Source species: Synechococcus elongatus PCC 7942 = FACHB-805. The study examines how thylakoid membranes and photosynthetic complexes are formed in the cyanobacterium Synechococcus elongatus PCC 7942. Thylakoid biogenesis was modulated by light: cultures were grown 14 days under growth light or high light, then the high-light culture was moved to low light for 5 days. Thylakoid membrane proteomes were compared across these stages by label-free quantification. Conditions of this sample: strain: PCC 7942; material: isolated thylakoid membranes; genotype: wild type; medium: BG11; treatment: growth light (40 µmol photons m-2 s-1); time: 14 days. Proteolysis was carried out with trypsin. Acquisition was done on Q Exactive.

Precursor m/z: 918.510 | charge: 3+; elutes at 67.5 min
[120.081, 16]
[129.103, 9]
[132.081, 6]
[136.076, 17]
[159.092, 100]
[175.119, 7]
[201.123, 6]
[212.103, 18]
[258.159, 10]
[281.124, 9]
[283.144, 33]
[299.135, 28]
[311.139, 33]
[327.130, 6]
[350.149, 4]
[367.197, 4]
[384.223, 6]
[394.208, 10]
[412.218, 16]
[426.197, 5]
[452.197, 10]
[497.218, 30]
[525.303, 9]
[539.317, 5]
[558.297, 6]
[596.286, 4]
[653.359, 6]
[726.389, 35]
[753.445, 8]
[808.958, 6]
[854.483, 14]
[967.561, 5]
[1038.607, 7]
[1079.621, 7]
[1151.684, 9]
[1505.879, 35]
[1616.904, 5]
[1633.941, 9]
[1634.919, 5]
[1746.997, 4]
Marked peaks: {"y1": 175.119, "y5": 558.297, "y7": 726.389, "y8": 854.483, "y9": 967.561, "y10": 1038.607, "y11": 1151.684, "y15": 1505.879, "y15 2+": 753.445, "y16": 1633.941, "y21 2+": 1079.621, "b2": 311.139, "b3": 497.218, "b4": 596.286, "y16-NH3": 1616.904, "y16-NH3 2+": 808.958, "a2": 283.144, "internal-SI": 201.123, "internal-PN": 212.103, "internal-PNS-H2O": 281.124, "internal-PNS": 299.135, "internal-YW": 350.149, "internal-PNSI": 412.218, "internal-PNSII": 525.303, "internal-PTGVLA": 539.317, "internal-PNSIIQ": 653.359, "imm(F)": 120.081, "imm(Y)": 136.076, "imm(W)": 159.092}
Candidates:
1. FYWVPNSIIQPTGVLAIKPAPATNR (99%)
Modified residues: none | Monoisotopic mass: 2752.5065 Da | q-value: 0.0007 | Species: Synechococcus elongatus | Measured neutral mass: 2752.508 Da | Termini: one end was not made by the enzyme